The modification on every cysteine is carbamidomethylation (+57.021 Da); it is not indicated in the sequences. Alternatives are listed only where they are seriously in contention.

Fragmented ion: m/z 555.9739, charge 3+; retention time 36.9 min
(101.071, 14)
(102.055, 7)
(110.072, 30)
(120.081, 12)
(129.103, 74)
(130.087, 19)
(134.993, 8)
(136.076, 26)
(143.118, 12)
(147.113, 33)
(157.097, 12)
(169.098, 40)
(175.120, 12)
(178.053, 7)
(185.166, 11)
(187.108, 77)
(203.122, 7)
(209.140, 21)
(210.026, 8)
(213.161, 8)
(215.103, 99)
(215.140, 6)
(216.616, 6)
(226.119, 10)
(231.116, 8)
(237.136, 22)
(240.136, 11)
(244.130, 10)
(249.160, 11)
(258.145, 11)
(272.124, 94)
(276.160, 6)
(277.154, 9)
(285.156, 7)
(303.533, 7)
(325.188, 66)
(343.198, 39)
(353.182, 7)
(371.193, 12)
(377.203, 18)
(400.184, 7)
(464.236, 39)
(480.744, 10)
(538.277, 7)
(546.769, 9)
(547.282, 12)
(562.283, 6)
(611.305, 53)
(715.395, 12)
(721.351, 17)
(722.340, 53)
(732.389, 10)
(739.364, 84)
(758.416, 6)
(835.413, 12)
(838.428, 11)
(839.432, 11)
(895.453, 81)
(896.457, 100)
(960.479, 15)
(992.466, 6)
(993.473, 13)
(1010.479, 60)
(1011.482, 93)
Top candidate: HVLVEKPMGLDSAAAK, high, 90%
Mods: none
Formula: C73H124N20O22S
Precursor mass error: +4.7 ppm
Intensity explained: 18%
Backbone bonds with an ion: 5 of 15
Neutral mass: 1664.900 Da
Order taken from the database: H1-V2, L3-K6, P7-M8, G9-L10, D11-A15
What each peak is:
(101.071, 14) = ?
(102.055, 7) = E immonium
(110.072, 30) = H immonium
(120.081, 12) = ?
(129.103, 74) = y1-H2O
(130.087, 19) = y1-NH3
(134.993, 8) = ?
(136.076, 26) = ?
(143.118, 12) = ?
(147.113, 33) = y1
(157.097, 12) = ?
(169.098, 40) = ?
(175.120, 12) = ?
(178.053, 7) = ?
(185.166, 11) = ?
(187.108, 77) = ?
(203.122, 7) = ?
(209.140, 21) = a2
(210.026, 8) = ?
(213.161, 8) = ?
(215.103, 99) = ?
(215.140, 6) = ?
(216.616, 6) = ?
(226.119, 10) = ?
(231.116, 8) = ?
(237.136, 22) = b2
(240.136, 11) = ?
(244.130, 10) = ?
(249.160, 11) = ?
(258.145, 11) = ?
(272.124, 94) = ?
(276.160, 6) = ?
(277.154, 9) = ?
(285.156, 7) = ?
(303.533, 7) = ?
(325.188, 66) = ?
(343.198, 39) = y4-NH3
(353.182, 7) = ?
(371.193, 12) = ?
(377.203, 18) = ?
(400.184, 7) = ?
(464.236, 39) = ?
(480.744, 10) = y10^2+
(538.277, 7) = ?
(546.769, 9) = ?
(547.282, 12) = ?
(562.283, 6) = y6
(611.305, 53) = ?
(715.395, 12) = y14^2+
(721.351, 17) = ?
(722.340, 53) = ?
(732.389, 10) = y8
(739.364, 84) = ?
(758.416, 6) = ?
(835.413, 12) = ?
(838.428, 11) = ?
(839.432, 11) = ?
(895.453, 81) = ?
(896.457, 100) = ?
(960.479, 15) = y10
(992.466, 6) = ?
(993.473, 13) = ?
(1010.479, 60) = ?
(1011.482, 93) = ?

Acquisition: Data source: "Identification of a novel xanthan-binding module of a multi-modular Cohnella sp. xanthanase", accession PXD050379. Biological source: Cohnella sp. Sample conditions: strain: 56 VKM B-36720; genome: JAZDQE000000000; material: culture supernatant (secretome); extract: in-gel tryptic digest. Cleavage enzyme: trypsin. Instrument = Q Exactive HF; fragmentation = HCD.